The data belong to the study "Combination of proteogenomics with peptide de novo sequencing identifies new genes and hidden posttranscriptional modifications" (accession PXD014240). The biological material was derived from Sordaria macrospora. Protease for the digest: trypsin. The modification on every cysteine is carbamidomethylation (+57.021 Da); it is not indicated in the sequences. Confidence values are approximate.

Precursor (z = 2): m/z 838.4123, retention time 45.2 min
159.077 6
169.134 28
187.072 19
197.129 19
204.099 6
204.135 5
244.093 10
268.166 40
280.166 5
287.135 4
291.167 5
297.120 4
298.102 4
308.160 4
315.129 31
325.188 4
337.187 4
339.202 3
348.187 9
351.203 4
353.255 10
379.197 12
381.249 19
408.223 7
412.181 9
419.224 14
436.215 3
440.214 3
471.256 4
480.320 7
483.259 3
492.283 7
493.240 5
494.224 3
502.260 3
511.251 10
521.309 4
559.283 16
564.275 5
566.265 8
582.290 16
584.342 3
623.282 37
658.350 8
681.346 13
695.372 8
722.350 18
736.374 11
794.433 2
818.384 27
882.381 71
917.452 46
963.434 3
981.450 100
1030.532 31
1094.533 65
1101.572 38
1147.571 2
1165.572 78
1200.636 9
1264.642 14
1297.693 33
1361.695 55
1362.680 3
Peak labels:
* 204.135 = y2
* 291.167 = y3
* 348.187 = y4
* 419.224 = y5
* 566.265 = y6
* 623.282 = y7
* 722.350 = y8
* 882.381 = y9
* 981.450 = y10
* 1094.533 = y11
* 1165.572 = y12
* 1264.642 = y13
* 1361.695 = y14
* 681.346 = y14 2+
* 187.072 = b2
* 315.129 = b3
* 412.181 = b4
* 511.251 = b5
* 582.290 = b6
* 695.372 = b7
* 794.433 = b8
* 502.260 = y6-CH4SO
* 559.283 = y7-CH4SO
* 658.350 = y8-CH4SO
* 818.384 = y9-CH4SO
* 917.452 = y10-CH4SO
* 963.434 = y10-H2O
* 1030.532 = y11-CH4SO
* 1101.572 = y12-CH4SO
* 1147.571 = y12-H2O
* 1200.636 = y13-CH4SO
* 1297.693 = y14-CH4SO
* 736.374 = y15-H2O 2+
* 297.120 = b3-H2O
* 298.102 = b3-NH3
* 493.240 = b5-H2O
* 494.224 = b5-NH3
* 564.275 = b6-H2O
* 159.077 = a2
* 287.135 = a3
* 483.259 = a5
* 169.134 = internal PV-CO
* 197.129 = internal PV
* 244.093 = internal DQ
* 268.166 = internal PVA
* 325.188 = internal QPV
* 381.249 = internal PVAI
* 440.214 = internal DQPV
* 480.320 = internal PVAIV
Assignment: ADQPVAIVCVGM[Oxidation]AGSGK (prob. 99%)
Modified residues: oxidation on M12 | Monoisotopic mass: 1674.8069 Da | Mass error: +1.9 ppm | Matched intensity: 93% | Cleavages seen: 14 of 16 | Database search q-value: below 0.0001 | Source protein: GPN-loop GTPase (SMACR_01093, A0A8S8ZJH5) | Location: 14-30 | Species: Sordaria macrospora | Neutral mass: 1674.810 Da | Order not fixed by the main ion series: A1-D2, G16-K17